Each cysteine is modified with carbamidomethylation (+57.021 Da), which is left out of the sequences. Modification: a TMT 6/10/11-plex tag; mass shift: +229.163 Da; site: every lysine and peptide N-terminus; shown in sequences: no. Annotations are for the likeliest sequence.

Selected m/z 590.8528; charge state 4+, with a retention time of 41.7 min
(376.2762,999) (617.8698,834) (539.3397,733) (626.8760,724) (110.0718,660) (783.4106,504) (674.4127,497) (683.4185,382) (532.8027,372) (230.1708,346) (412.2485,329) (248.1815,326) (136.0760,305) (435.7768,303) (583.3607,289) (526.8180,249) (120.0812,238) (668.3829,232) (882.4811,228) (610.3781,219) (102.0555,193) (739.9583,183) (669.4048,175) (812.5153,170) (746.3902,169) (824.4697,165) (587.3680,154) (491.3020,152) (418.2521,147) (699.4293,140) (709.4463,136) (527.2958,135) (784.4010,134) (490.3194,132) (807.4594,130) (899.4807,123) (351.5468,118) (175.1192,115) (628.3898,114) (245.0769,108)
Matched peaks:
| m/z | ion |
|---|---|
| 376.2762 | y1 +K |
| 539.3397 | y2 +Y |
| 668.3829 | y3 +E |
| 783.4106 | y4 +D |
| 882.4811 | y5 +V |
| 491.3020 | b5^2 |
| 526.8180 | b6^2 +A |
| 351.5468 | b6^3 |
| 583.3607 | b7^2 +L |
| 626.8760 | b8^2 +S |
| 418.2521 | b8^3 |
| 683.4185 | b9^2 +I |
| 739.9583 | b10^2 +I |
| 617.8698 | b8-18^2 |
| 674.4127 | b9-18^2 |
| 245.0769 | int(DE) |
| 102.0555 | imm(E) |
| 110.0718 | imm(H) |
| 136.0760 | imm(Y) |
| 230.1708 | cleaved tag |
ID: KAGHEALSIIVDEYK (confidence 0.99)
Elemental formula: C99[13C]12H181N22[15N]3O30
Calculated mass: 2359.3720 Da
Error: +4.3 ppm
Explained intensity: 68%
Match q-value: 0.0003
Probable co-eluting peptide: IIENLHDVAYK [z=3] - y3 610.3781, b4 699.4293, y4 709.4463, b5 812.5153, y5 824.4697

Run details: Species: Rattus norvegicus. Recorded for this sample: material: adenohypophysis; multiplexed conditions: negative control and GnRH (gonadorelin) treated. The digesting enzyme was trypsin. Instrument used: Q Exactive HF. Fragmentation used: HCD.